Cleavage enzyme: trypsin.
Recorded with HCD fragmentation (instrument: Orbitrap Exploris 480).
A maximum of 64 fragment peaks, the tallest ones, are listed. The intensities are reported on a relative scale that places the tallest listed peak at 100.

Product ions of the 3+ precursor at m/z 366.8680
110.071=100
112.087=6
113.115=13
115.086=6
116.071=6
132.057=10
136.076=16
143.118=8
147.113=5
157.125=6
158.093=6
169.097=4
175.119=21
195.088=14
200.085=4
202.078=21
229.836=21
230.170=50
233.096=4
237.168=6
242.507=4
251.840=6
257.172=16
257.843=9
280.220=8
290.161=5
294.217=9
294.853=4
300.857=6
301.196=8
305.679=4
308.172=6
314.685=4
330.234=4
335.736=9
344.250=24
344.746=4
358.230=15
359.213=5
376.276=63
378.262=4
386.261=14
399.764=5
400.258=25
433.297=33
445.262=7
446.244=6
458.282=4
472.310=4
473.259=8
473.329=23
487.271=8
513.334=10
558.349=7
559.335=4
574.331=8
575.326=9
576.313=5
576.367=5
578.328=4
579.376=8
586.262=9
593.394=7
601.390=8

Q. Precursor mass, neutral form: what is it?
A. A neutral mass of 1097.582 Da follows from (m/z − 1.00728) × 3.

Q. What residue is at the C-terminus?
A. K, that is, lysine.

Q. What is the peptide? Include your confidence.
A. HGLYDHK[+229.1629] [0.95]

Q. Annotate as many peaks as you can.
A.
m/z 110.071: imm H
m/z 136.076: imm Y
m/z 195.088: b2
m/z 230.170: tag ion
m/z 257.172: y2^2
m/z 290.161: b3-H2O
m/z 305.679: y3-H2O^2
m/z 308.172: b3
m/z 314.685: y3^2
m/z 376.276: y1
m/z 513.334: y2
m/z 586.262: b5

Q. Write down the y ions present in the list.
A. y1, y2 and y3.

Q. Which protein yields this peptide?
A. DNA translocase FtsK (EU348_22085, A0A411DTH7, Chryseobacterium indologenes), residues 356 to 362; number of other genes with the same peptide: 5.

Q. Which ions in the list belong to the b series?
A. b2, b3 and b5.